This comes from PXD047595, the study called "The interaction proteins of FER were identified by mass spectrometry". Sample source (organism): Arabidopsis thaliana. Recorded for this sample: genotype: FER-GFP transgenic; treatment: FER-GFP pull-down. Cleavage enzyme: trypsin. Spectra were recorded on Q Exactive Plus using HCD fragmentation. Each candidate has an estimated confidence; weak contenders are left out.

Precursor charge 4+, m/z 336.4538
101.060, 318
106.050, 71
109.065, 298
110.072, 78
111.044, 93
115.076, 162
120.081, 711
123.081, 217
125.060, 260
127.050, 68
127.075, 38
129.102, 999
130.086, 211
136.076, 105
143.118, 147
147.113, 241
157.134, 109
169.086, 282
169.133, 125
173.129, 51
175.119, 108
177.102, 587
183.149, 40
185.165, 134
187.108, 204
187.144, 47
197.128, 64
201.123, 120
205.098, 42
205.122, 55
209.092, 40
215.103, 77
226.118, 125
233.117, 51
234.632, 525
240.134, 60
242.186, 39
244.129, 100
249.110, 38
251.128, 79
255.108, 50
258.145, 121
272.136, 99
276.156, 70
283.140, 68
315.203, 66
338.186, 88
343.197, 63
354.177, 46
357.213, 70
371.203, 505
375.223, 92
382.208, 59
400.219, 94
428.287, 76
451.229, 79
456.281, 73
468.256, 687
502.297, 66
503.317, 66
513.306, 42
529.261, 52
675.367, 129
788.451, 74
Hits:
1. VIKDVLGDKVEK (fairly confident, 90%)
Mods: none; Precursor mass error: -0.5 ppm; Bond coverage: 7 of 11; Measured neutral mass: 1341.786 Da; Residues whose order the peaks leave open: V1-D4, G7-D8
Peak labels:
129.10: y1-18
147.11: y1
130.09: y1-17
185.17: a2
675.37: y6
258.15: y2-18
375.22: y3
338.19: y6^2
428.29: a4
788.45: y7
456.28: b4
276.16: y2
357.21: y3-18
503.32: y4